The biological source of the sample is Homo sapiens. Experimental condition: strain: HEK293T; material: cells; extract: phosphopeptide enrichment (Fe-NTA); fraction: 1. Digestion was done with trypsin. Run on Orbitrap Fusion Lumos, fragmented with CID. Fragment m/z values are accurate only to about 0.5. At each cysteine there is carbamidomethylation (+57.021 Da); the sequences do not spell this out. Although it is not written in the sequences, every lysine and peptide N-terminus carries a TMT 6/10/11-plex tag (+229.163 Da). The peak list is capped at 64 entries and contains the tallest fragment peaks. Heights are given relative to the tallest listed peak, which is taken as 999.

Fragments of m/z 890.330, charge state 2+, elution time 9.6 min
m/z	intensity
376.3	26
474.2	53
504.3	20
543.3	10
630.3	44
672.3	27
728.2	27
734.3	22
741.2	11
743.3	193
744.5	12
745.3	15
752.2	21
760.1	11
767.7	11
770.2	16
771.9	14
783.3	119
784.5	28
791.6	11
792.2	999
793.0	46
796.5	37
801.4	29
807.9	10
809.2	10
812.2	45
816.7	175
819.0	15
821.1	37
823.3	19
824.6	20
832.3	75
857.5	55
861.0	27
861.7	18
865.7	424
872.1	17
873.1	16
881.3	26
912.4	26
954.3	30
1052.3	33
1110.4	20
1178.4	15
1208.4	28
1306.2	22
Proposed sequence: EDS[+79.9663]ES[+79.9663]DGS[+79.9663]QK
Est. probability: 90%
Modified residues: phosphorylation on S3, phosphorylation on S5 and phosphorylation on S8
Molecular formula: C56[13C]8H107N14[15N]2O36P3
Share of listed intensity explained: 14%
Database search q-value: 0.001
Organism: Homo sapiens
Fragment assignments:
376.3: y1
474.2: b2
504.3: y2
543.3: b3-H3PO4
630.3: y4-H3PO4
672.3: b4-H3PO4
728.2: y4
745.3: y5-H3PO4
752.2: b4-H2O
881.3: prec-H2O²⁺
912.4: y6-H3PO4
954.3: b6-H3PO4
1052.3: b6
1178.4: b8-H3PO4
1208.4: y8-H3PO4